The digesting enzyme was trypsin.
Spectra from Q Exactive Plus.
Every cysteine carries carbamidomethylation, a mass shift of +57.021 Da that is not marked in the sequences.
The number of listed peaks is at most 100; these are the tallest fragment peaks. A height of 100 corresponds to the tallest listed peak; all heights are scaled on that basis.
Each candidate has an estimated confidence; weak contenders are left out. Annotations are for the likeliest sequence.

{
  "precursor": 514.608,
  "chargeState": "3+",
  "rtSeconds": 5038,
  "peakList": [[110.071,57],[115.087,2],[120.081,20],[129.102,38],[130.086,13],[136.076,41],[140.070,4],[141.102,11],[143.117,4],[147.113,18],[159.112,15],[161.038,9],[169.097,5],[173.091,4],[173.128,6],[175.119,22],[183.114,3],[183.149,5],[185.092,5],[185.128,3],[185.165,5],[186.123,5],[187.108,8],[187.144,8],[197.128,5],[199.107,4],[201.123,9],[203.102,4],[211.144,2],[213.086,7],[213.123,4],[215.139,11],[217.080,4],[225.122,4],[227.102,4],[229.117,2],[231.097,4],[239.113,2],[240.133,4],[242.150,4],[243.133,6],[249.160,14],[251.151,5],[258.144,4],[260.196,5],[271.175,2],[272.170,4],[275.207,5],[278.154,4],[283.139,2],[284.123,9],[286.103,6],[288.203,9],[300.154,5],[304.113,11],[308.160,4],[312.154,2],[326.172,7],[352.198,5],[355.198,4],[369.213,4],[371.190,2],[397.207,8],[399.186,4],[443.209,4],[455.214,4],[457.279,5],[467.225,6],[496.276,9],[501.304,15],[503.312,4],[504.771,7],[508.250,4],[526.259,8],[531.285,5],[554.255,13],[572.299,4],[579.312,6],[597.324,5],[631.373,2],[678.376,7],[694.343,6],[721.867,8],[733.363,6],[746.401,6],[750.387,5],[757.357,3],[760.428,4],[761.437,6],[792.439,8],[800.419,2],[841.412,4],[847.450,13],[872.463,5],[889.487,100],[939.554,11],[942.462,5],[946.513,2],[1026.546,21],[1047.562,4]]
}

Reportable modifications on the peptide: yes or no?
Nope.

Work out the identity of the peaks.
[(175.12, "y1 +R"), (288.20, "y2 +I"), (792.44, "y6"), (889.49, "y7 +P"), (1026.55, "y8 +H"), (721.87, "y12^2"), (187.11, "b2 +VS"), (750.39, "b7"), (271.18, "y2-NH3"), (872.46, "y7-NH3"), (169.10, "b2-H2O"), (284.12, "b3-H2O"), (159.11, "a2"), (286.10, "internal SDT-H2O"), (304.11, "internal SDT"), (352.20, "internal TIH"), (467.23, "internal DTIH"), (110.07, "H immonium"), (136.08, "Y immonium")]

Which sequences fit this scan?
VSDTIHPNNYLIR [near certain, 99%]

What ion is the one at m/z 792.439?
The peak at m/z 792.439 is assigned to y6, which represents the last 6 residues (NNYLIR), charge 1+.